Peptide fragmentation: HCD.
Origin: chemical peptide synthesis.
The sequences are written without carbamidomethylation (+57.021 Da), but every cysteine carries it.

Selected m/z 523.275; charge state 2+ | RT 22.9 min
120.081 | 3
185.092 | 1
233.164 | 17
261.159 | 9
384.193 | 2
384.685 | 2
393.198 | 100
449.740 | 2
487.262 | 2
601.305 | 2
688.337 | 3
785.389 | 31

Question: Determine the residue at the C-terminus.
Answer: Arginine, symbol R.

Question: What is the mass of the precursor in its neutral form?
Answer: Multiplying (m/z − 1.00728) by 2 gives a neutral mass of 1044.535 Da.

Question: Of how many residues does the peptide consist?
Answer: 10 residues long.

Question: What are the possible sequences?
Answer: FLPSNGSAPR (high, 99%)

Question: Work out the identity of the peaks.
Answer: 487.262 (y5) | 601.305 (y6) | 688.337 (y7) | 785.389 (y8) | 393.198 (y8 2+) | 449.740 (y9 2+) | 261.159 (b2) | 384.193 (y8-H2O 2+) | 384.685 (y8-NH3 2+) | 233.164 (a2) | 185.092 (internal PS) | 120.081 (imm F)

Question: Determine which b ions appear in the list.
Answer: b2.